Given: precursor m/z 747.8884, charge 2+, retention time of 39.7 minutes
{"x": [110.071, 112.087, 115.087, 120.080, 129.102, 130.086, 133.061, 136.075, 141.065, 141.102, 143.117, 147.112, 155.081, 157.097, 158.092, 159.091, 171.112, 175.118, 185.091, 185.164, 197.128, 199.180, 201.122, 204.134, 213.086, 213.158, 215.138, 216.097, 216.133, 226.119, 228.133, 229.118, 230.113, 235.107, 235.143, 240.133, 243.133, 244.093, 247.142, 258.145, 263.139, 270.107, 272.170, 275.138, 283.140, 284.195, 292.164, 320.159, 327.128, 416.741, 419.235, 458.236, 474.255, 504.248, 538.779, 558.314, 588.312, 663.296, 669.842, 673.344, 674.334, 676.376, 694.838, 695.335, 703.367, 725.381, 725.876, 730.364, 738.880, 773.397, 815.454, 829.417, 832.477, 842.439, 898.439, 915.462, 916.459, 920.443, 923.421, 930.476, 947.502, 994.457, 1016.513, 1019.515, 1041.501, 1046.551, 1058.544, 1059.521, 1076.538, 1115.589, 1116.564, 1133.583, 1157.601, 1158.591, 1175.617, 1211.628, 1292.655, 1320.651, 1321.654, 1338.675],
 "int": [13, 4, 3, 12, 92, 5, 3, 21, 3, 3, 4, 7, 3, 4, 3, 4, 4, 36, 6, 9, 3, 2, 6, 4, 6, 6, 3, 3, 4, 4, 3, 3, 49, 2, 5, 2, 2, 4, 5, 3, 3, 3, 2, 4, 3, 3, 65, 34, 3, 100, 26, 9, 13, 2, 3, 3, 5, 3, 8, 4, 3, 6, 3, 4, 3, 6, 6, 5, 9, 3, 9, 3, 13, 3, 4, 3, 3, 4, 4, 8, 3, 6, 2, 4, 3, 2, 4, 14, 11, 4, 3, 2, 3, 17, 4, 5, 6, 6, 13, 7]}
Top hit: [+57.0215]-VYVEDGSLRPFR, probable
Chemical formula: C67H103N19O20
Calculated monoisotopic mass: 1493.7627 Da
Share of listed intensity explained: 61%
Cleavages seen: 6 of 11
Precursor neutral mass: 1493.762 Da
Residues the ladder does not order: V3-E4, G6-R9, P10-F11
Annotation:
y1 175.118
y7 832.477
y7^2 416.741
y8 947.502
y8^2 474.255
y10 1175.617
y10^2 588.312
y11 1338.675
y11^2 669.842
b1 157.097
b2 320.159
b5 663.296
b9 1076.538
b11 1320.651
y1-17 158.092
y4-17 558.314
y7-17 815.454
y8-17 930.476
y10-18 1157.601
y10-17 1158.591
y11-17 1321.654
a1 129.102
a2 292.164
a11 1292.655
prec-18^2 738.880
int SL 201.122
int VE 229.118
int YV-28 235.143
int GSL-18 240.133
int GSL 258.145
int YV 263.139
immonium R-17 112.087
immonium F 120.080
immonium Y 136.075

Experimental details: The sample was sourced from Phaeodactylum tricornutum. The sample: material: cells. The enzyme used for digestion was trypsin. Data were collected on Q Exactive Plus.